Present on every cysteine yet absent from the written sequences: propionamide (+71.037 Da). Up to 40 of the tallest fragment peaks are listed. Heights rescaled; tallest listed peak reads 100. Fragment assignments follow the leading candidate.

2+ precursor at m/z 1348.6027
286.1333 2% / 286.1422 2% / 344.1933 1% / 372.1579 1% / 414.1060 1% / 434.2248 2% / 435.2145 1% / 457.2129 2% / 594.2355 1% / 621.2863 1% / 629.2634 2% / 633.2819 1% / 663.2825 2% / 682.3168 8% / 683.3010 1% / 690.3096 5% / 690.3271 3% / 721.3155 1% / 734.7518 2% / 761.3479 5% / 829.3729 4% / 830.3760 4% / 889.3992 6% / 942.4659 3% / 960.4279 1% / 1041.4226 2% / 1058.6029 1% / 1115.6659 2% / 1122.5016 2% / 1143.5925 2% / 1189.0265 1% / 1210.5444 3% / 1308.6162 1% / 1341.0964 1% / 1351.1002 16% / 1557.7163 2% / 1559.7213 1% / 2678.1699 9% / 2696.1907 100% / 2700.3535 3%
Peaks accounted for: 682.3168 [y6+] | 829.3729 [y7+ +F] | 942.4659 [y8+ +L] | 1557.7163 [y14+] | 286.1422 [b3+ +AVD] | 690.3096 [b6+ +FQE] | 761.3479 [b7+ +A] | 889.3992 [b8+ +Q] | 1210.5444 [b11+ +SYA]
Top candidate: AVDFQEAQSYADDNSLLFM[Oxidation]ETSAK (90%)
Modified residues: oxidation on M19
Formula: C116H174N28O44S
Calculated monoisotopic mass: 2695.1959 Da
Precursor error: -1.9 ppm
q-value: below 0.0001
Source protein: Ras-related protein Rab-5A (RAB5A, P20339)
Protein positions: 142-165
Measured neutral mass: 2695.191 Da
Residues the ladder does not order: A1-D3, F4-E6, S9-Y10, D12-L16, M19-K24

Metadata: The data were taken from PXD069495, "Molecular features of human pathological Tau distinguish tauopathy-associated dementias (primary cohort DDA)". Sample species: Homo sapiens. Proteolysis was carried out with trypsin. Data were collected on timsTOF Pro.